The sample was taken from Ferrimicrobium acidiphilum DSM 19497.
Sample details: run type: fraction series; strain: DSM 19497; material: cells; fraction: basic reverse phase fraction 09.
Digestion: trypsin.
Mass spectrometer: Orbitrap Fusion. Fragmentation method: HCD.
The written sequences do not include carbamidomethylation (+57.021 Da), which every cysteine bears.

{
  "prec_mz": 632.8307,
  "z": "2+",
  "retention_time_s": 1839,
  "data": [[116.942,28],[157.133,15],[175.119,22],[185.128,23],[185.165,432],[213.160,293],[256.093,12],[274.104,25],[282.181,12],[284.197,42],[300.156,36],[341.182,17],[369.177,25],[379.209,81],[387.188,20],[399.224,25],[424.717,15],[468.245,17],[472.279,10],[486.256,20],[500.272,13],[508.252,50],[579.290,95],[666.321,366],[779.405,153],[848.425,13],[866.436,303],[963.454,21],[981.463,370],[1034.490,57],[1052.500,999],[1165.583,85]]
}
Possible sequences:
- VLADSLSAEGFR: 0.99
Modifications: none; Formula: C55H89N15O19; Calculated monoisotopic mass: 1263.6459 Da; Error: +0.7 ppm; Backbone bonds with an ion: 10 of 11; Protein: Serine hydroxymethyltransferase (glyA, A0A0D8FYN4); Species: Ferrimicrobium acidiphilum; Order taken from the database: G10-F11
Assignments: {"175.119": "y1", "379.209": "y3", "508.252": "y4", "579.290": "y5", "666.321": "y6", "779.405": "y7", "866.436": "y8", "981.463": "y9", "1052.500": "y10", "1165.583": "y11", "213.160": "b2", "284.197": "b3", "399.224": "b4", "486.256": "b5", "848.425": "y8-H2O", "424.717": "y8-H2O++", "963.454": "y9-H2O", "1034.490": "y10-H2O", "468.245": "b5-H2O", "185.165": "a2", "157.133": "int. LA-CO", "185.128": "int. LA", "256.093": "int. ADS-H2O", "274.104": "int. ADS", "300.156": "int. LAD", "387.188": "int. LADS"}